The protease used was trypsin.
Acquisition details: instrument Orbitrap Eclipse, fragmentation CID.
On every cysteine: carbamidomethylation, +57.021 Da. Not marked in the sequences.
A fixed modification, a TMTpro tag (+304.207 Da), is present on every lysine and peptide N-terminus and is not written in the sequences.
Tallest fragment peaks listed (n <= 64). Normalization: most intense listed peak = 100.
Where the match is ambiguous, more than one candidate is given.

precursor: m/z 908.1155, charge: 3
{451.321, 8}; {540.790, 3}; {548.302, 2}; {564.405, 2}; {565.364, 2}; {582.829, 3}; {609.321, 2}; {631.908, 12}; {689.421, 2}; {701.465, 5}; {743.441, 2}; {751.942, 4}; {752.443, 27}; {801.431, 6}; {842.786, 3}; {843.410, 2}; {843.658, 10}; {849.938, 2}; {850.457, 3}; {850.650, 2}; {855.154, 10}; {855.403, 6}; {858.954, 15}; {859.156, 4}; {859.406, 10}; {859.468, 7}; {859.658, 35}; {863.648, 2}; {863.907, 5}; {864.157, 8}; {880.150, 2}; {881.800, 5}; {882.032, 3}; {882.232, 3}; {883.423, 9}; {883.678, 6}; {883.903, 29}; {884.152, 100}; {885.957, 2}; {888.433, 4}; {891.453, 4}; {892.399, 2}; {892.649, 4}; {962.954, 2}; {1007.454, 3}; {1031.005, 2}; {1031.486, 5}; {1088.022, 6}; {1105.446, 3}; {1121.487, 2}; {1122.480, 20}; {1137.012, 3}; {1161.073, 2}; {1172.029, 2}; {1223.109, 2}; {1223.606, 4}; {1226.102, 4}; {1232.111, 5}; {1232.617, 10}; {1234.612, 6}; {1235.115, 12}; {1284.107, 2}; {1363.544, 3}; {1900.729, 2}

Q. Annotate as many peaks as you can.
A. y1 451.321, y2 564.405, y3 701.465, y5^2 631.908, y6^2 689.421, y8^2 801.431, y13^2 1088.022, b2 548.302, b6 1007.454, b7 1121.487, y8-H3PO4^2 752.443, y9-NH3^2 849.938

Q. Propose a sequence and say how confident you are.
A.
#1 NECNANNGS[+79.9663]DKEHLK [98%]

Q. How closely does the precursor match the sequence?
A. theoretical_mz=908.1194; error=-4.3 ppm.